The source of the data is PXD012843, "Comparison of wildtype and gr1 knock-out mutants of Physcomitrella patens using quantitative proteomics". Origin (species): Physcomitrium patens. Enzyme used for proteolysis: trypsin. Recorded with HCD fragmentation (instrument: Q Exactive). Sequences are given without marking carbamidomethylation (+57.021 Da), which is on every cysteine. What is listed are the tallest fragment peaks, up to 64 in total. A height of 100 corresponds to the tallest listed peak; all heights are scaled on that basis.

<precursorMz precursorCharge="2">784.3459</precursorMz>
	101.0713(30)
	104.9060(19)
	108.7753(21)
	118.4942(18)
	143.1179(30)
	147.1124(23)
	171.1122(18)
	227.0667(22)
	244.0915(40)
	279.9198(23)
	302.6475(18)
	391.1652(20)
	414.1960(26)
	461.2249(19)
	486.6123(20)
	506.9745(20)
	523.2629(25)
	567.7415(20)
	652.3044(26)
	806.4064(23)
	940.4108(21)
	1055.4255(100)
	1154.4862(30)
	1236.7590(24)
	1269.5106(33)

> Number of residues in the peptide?
It has 13 residues.

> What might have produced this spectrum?
GLQDVDCQEAYNR
Assignment confidence: confident, 99%

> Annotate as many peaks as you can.
y4 523.26
y5 652.30
y8 1055.43
y9 1154.49
y10 1269.51
b2 171.11
b4 414.20
a2 143.12
int(QD) 244.09
imm. Q 101.07

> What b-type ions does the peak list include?
b2 and b4.

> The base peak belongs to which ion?
m/z 1055.4255 is identified as y8, representing the last 8 residues (DCQEAYNR), charge 1+.

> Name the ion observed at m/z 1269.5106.
The ion at m/z 1269.5106 is y10, corresponding to the last 10 residues (DVDCQEAYNR), charge 1+.